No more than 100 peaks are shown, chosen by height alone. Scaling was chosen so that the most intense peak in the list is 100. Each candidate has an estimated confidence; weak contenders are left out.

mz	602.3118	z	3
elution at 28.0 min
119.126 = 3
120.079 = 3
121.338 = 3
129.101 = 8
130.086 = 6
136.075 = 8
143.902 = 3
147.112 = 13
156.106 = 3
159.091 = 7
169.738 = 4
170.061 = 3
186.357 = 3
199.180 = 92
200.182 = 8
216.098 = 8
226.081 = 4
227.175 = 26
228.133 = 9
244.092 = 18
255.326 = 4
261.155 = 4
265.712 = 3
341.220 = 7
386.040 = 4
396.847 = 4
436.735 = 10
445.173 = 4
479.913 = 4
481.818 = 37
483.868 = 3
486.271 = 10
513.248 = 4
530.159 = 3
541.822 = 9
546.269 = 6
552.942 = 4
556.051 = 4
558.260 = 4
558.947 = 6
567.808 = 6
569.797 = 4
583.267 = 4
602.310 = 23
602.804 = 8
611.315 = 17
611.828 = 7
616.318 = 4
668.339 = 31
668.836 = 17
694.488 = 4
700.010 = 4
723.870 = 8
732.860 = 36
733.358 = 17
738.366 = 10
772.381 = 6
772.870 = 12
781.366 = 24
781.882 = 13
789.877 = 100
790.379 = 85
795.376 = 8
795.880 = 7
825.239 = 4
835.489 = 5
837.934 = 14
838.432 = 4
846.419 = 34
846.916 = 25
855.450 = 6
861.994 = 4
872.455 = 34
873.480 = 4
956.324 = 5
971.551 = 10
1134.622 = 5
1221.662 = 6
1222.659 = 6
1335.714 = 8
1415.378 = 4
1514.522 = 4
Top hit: LLNENSYVPREAGSQK
Confidence: 99%
Modified residues: none | Precursor mass error: +1.1 ppm | Intensity explained: 68% | Bonds covered: 9 of 15
Fragment annotation: 129.10 is y1-H2O | 130.09 is y1-NH3 | 136.08 is immonium Y | 147.11 is y1 | 199.18 is a2 | 200.18 is a2 13C | 216.10 is internal-SQ | 226.08 is internal-NE-H2O | 227.18 is b2 | 228.13 is internal-LN | 244.09 is internal-NE | 341.22 is b3 | 436.74 is y8²⁺ | 486.27 is y9²⁺ | 567.81 is y10²⁺ | 602.31 is prec³⁺ | 611.32 is y11²⁺ | 668.34 is y12²⁺ | 668.84 is y12²⁺ 13C | 732.86 is y13²⁺ | 733.36 is y13²⁺ 13C | 781.37 is y14-NH3²⁺ | 789.88 is y14²⁺ | 790.38 is y14²⁺ 13C | 846.42 is y15²⁺ | 846.92 is y15²⁺ 13C | 855.45 is y8-NH3 | 872.46 is y8

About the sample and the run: Species: Homo sapiens. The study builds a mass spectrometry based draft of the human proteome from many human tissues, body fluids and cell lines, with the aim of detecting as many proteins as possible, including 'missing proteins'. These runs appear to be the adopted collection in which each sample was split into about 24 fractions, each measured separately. Digestion enzyme: trypsin. Fragmentation used: HCD.